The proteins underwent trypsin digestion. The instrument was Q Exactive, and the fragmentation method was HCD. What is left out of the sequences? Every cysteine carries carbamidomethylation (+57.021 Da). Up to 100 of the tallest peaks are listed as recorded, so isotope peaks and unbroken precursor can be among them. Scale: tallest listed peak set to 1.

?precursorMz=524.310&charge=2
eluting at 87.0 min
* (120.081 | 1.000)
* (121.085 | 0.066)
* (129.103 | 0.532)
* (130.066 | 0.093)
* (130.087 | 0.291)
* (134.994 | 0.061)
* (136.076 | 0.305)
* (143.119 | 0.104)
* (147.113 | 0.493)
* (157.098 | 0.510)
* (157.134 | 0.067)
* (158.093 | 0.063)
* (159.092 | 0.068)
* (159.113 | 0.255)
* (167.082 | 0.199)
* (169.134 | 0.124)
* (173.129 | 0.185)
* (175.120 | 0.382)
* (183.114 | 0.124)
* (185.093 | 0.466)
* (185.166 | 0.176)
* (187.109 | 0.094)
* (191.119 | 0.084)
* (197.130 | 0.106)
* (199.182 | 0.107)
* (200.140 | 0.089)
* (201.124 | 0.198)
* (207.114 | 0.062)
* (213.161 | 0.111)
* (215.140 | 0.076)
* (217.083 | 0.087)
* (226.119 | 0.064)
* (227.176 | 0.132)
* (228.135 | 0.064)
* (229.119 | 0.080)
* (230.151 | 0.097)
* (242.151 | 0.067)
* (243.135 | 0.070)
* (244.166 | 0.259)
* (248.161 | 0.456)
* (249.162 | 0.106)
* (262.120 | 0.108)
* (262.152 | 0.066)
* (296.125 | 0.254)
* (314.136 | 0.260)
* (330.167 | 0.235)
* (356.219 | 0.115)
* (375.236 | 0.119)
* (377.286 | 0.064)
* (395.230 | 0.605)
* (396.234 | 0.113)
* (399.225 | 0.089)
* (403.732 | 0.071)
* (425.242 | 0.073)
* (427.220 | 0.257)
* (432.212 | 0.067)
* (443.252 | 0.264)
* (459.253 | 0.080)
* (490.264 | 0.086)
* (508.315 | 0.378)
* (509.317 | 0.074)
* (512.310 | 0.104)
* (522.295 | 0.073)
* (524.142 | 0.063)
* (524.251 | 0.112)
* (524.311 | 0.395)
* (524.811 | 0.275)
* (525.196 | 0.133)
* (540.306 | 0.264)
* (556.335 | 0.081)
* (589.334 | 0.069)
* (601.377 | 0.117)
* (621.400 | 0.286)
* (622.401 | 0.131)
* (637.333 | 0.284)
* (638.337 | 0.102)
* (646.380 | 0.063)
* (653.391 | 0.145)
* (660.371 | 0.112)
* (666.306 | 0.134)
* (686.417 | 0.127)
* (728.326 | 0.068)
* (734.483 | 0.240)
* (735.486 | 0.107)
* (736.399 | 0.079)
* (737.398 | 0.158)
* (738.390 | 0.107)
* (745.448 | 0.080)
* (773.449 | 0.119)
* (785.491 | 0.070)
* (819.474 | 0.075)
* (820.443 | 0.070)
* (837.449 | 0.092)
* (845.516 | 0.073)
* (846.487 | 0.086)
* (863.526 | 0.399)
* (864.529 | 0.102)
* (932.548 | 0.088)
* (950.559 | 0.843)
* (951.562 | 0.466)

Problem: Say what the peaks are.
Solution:
imm F 120.081
imm F M+1 121.085
y1-H2O 129.103
y1-NH3 130.087
y1 147.113
a2 157.098
b2-H2O 167.082
b2 185.093
internal-LL-CO 199.182
internal-EL-CO 215.140
internal-SE 217.083
internal-LL 227.176
y2-H2O 230.151
internal-EL 243.135
y2 248.161
y2 M+1 249.162
b3-H2O 296.125
b3 314.136
internal-SEL 330.167
internal-ELL 356.219
y3 395.230
y3 M+1 396.234
a4 399.225
b4 427.220
internal-SELL 443.252
y4 508.315
y4 M+1 509.317
a5 512.310
b5-H2O 522.295
parent++ 524.311
parent++ M+1 524.811
b5 540.306
y5 621.400
y5 M+1 622.401
b6 653.391
y6 734.483
y6 M+1 735.486
y7-H2O 845.516
y7 863.526
y7 M+1 864.529
y8-H2O 932.548
y8 950.559
y8 M+1 951.562

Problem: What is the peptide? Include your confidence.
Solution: PSELLIFTK (confidence 0.99)

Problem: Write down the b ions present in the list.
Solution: b2, b3, b4, b5 and b6.

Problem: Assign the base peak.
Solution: It is imm F at m/z 120.081: the immonium ion of phenylalanine.